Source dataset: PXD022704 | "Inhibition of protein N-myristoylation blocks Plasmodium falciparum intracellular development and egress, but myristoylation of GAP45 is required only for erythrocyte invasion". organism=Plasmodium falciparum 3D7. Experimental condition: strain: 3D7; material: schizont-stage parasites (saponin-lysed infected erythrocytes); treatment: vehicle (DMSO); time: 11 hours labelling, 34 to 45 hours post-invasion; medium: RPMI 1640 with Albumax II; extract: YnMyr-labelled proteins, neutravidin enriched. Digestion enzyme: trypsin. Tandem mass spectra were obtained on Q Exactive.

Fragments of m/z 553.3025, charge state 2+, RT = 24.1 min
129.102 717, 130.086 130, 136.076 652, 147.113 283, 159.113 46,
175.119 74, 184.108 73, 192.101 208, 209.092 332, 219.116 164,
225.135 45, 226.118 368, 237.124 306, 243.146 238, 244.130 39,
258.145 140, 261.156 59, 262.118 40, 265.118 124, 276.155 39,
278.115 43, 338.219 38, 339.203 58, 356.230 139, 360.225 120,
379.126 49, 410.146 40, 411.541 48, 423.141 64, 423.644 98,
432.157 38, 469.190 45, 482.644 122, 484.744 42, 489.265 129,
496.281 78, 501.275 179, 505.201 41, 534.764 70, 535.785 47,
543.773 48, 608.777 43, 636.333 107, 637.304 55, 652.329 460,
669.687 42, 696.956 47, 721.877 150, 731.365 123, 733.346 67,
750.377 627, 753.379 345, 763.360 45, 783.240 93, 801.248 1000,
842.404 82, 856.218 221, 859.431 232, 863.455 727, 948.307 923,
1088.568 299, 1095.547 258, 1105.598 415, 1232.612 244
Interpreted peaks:
863.455,y7
129.102,y1-H2O
750.377,y6
1105.598,prec
226.118,b2-NH3
147.113,y1
243.146,b2
356.230,b3
130.086,y1-NH3
489.265,y4
360.225,y3
636.333,y5
842.404,b7-H2O
496.281,y8++
733.346,y6-NH3
339.203,b3-NH3
225.135,b2-H2O
505.201,NFEN internal
338.219,b3-H2O
Match: NKINFENVK - 98%
Modifications: none
Formula: C49H80N14O15
Calculated monoisotopic mass: 1104.5928 Da
Precursor mass error: -2.1 ppm
Backbone bonds with an ion: 7 of 8
Protein match: Uncharacterized protein (PF3D7_0822900, Q8IB63)
Protein positions: 799-807
Organism: Plasmodium falciparum
Residues the ladder does not order: N7-V8